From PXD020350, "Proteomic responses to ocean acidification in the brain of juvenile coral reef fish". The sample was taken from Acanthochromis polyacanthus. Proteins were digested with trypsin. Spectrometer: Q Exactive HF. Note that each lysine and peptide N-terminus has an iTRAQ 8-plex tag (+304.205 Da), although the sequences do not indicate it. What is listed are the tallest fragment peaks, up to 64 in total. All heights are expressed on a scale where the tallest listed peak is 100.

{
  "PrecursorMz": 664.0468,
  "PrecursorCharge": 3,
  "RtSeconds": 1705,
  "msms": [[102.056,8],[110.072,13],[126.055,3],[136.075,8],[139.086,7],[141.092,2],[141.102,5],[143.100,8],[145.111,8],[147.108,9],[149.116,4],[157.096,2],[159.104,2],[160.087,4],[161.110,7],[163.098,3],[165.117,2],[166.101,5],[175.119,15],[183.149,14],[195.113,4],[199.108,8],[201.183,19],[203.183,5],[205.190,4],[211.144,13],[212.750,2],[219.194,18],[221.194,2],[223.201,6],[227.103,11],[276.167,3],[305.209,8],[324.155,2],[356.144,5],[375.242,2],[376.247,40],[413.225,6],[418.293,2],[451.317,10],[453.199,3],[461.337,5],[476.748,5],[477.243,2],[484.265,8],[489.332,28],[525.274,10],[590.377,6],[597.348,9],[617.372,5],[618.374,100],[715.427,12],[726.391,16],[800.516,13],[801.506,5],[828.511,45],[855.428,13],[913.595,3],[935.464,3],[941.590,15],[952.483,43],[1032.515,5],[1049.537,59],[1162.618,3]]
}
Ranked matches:
* ALEPLLPPEELAHTR: high
Modifications: only the fixed ones
Explained intensity: 76%
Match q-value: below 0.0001
Organism: Acanthochromis polyacanthus
Neutral mass: 1989.119 Da
Fragment matches: y1 at 175.119, y2 at 276.167, y3 at 413.225, y4 at 484.265, y5 at 597.348, y6 at 726.391, y7 at 855.428, y8 at 952.483, y8++ at 476.748, y9 at 1049.537, y9++ at 525.274, y10 at 1162.618, b1 at 376.247, b2 at 489.332, b3 at 618.374, b4 at 715.427, b5 at 828.511, b6 at 941.590, y8-NH3 at 935.464, y9-NH3 at 1032.515, a2 at 461.337, a3 at 590.377, a5 at 800.516, a6 at 913.595, internal PL-CO at 183.149, internal PP at 195.113, internal EP-CO at 199.108, internal PL at 211.144, internal EP at 227.103, internal PPE at 324.155, internal PEE at 356.144, internal PPEE at 453.199, imm. E at 102.056, imm. H at 110.072